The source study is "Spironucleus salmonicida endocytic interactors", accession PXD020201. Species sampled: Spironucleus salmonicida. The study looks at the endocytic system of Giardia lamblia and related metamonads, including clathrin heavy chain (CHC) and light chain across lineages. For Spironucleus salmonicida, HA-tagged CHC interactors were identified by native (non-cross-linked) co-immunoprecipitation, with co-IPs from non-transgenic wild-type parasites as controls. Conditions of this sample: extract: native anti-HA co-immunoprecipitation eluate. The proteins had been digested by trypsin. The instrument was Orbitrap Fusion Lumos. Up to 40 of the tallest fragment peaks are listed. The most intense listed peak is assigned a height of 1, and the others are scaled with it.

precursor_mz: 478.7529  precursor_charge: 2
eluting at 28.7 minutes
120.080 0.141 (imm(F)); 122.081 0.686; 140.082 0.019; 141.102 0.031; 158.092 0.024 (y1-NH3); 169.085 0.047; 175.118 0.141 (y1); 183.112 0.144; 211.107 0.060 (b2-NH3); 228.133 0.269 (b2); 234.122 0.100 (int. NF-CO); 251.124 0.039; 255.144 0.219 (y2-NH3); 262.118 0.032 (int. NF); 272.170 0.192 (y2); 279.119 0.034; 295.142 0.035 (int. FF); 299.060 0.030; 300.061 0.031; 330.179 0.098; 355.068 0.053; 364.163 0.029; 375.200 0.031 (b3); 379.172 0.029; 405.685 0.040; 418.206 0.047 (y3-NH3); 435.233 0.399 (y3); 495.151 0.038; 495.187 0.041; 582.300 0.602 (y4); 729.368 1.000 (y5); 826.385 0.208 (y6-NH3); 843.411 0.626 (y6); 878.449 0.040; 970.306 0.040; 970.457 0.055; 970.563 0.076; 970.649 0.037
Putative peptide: INFFYPR
ID confidence: very high
Chemical formula: C48H65N11O10 | Calculated mass: 955.4916 Da | Mass error: -0.4 ppm | Share of listed intensity explained: 72% | Backbone bonds with an ion: 6 of 6 | Protein match: Uncharacterized protein (SS50377_14061, V6LQU0) | Species: Spironucleus salmonicida | Order not fixed by the main ion series: none